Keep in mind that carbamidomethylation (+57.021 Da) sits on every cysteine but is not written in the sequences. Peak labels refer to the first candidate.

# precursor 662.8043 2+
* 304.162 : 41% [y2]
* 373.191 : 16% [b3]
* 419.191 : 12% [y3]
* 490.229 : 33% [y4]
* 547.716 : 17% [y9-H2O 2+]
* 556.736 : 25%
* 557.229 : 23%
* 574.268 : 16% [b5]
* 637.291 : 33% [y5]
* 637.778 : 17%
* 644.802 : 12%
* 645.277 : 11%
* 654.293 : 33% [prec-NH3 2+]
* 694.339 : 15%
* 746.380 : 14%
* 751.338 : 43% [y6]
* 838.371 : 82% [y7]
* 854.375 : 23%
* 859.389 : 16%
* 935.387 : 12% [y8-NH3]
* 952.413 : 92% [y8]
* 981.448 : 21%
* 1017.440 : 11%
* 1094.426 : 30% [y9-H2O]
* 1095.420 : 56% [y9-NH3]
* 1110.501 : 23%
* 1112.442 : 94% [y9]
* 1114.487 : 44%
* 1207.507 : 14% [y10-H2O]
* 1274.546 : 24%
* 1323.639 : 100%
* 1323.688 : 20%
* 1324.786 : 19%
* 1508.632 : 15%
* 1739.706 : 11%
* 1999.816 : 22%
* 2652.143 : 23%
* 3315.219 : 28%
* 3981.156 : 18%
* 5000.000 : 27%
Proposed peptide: VLCNSNFADER
Certainty: 99%
Runners-up: nothing close
Mods: only the fixed ones
Molecular formula: C54H85N17O20S
Precursor mass error: +4.8 ppm
Bonds covered: 8 of 10
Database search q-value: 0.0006
Measured neutral mass: 1323.594 Da

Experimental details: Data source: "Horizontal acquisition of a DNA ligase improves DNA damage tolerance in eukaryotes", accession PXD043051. Organism(s): Adineta vaga. Conditions of this sample: material: whole animal soluble protein extract. Protease: trypsin. MS used: timsTOF Pro.